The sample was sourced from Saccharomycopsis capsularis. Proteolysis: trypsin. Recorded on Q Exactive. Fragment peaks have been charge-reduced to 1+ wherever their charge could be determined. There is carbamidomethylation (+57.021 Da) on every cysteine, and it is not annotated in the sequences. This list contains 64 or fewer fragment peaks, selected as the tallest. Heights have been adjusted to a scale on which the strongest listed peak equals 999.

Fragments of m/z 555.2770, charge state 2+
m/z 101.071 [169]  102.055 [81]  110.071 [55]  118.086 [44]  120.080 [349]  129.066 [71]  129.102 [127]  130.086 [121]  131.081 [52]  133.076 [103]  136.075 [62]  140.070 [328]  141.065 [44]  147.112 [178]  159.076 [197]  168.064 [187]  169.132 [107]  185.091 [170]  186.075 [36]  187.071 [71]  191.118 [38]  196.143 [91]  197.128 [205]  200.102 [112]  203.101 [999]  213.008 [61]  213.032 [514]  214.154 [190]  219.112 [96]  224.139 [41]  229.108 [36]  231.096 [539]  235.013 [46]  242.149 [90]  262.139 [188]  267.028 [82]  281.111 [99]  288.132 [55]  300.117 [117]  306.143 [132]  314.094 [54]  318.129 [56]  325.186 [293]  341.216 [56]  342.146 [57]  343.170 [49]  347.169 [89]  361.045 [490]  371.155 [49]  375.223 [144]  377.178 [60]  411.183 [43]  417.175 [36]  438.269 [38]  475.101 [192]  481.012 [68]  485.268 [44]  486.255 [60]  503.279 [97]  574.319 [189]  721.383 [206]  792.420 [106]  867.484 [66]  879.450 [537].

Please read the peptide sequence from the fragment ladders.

The precursor, m/z 555.2770 with charge state 2+, has neutral mass 1108.539 Da.

y ions: C-terminus first, starting mass water plus a proton (19.018):
y1 147.112: +128.094 = K
y2 262.139: +115.027 = D
y3 375.223: +113.084 = L/I
y4 503.279: +128.056 = Q
y5 574.319: +71.040 = A
y6 721.383: +147.064 = F
y7 792.420: +71.037 = A
y8 879.450: +87.030 = S
Whole peptide (MH+) minus the last y ion: 230.10 = a gap consistent with E + T, or M + V

From the N-terminus, the b series, with one proton (1.007) as its origin:
b2 231.096: +230.089 = a gap consistent with E + T
b3 318.129: +87.033 = S

Together the steps give {230.089}SAFAQLDK, with each open stretch written as its mass. L = Leu or Ile.

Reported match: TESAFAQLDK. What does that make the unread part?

230.089: TE, 230.090 by calculation
The whole peptide comes to 1108.540 Da, against 1108.539 measured.

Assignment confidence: 0.99
Fragment matches:
101.07,Q immonium
102.06,E immonium
120.08,F immonium
129.10,y1-H2O
130.09,y1-NH3
131.08,internal-SA-CO
141.07,internal-SA-H2O
147.11,y1
159.08,internal-SA
191.12,internal-AF-CO
200.10,internal-AQ
203.10,a2
214.15,internal-QL-CO
219.11,internal-AF
231.10,b2
242.15,internal-QL
262.14,y2
288.13,internal-SAF-H2O
300.12,b3-H2O
306.14,internal-SAF
318.13,b3
347.17,internal-FAQ
371.16,b4-H2O
375.22,y3
377.18,internal-SAFA
485.27,y4-H2O
486.26,y4-NH3
503.28,y4
574.32,y5
721.38,y6
792.42,y7
879.45,y8